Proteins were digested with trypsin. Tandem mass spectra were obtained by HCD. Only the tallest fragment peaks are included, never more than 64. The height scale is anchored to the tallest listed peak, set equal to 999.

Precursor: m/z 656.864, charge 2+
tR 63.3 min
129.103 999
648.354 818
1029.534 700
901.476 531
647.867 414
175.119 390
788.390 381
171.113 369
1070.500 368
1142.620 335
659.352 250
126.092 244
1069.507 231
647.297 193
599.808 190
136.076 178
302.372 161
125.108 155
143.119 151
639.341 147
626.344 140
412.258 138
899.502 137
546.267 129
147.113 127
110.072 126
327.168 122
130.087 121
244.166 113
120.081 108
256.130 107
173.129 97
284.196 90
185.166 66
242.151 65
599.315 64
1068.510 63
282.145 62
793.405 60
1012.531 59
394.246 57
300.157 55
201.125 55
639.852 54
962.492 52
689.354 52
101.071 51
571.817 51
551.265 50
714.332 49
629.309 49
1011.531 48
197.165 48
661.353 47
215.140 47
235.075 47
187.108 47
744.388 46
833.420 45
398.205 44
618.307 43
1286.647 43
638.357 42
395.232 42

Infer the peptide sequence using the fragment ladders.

Precursor neutral mass is 1311.713 Da (m/z 656.864, charge state 2+).

Reading from the C-terminal end, the y series starts at water plus a proton (19.018):
y1 175.119: +156.101 = R
y(n) 546.267: +371.148 = residues not identified by this step
y(n) 659.352: +113.085 = L/I
y(n) 788.390: +129.038 = E
y(n) 901.476: +113.086 = L/I
y(n) 1029.534: +128.058 = Q
y(n) 1142.620: +113.086 = L/I
Final y -> MH+: 170.10 = a gap that may be A + V, or G + L/I (this step gives no order)

b series, reading in from the N-terminus, initial value a proton (1.007):
b(n) 171.113: +170.106 = a gap that may be A + V, or G + L/I (this step gives no order)
b(n) 284.196: +113.083 = L/I
b(n) 412.258: +128.062 = Q

So far the sequence reads (170.106 Da)LQLEL(371.148 Da)R, with masses in place of the unread parts. L is written for L/I.

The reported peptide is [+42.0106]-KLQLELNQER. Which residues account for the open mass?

[+42.0106]-K weighs 170.106, for the gap of 170.106.
NQE weighs 371.144, for the gap of 371.148.
Whole peptide: calculated 1311.715 Da, measured 1311.713.

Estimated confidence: 0.99
Fragment matches: y1 175.12, y4 546.27, y5 659.35, y6 788.39, y7 901.48, y8 1029.53, y9 1142.62, y9++ 571.82, b1 171.11, b2 284.20, b3 412.26, y8-H2O 1011.53, b3-H2O 394.25, b3-NH3 395.23, a1 143.12, parent-H2O++ 647.87, parent-NH3++ 648.35, internal LQ 242.15, imm Q 101.07, y8-H2O 13C 1012.53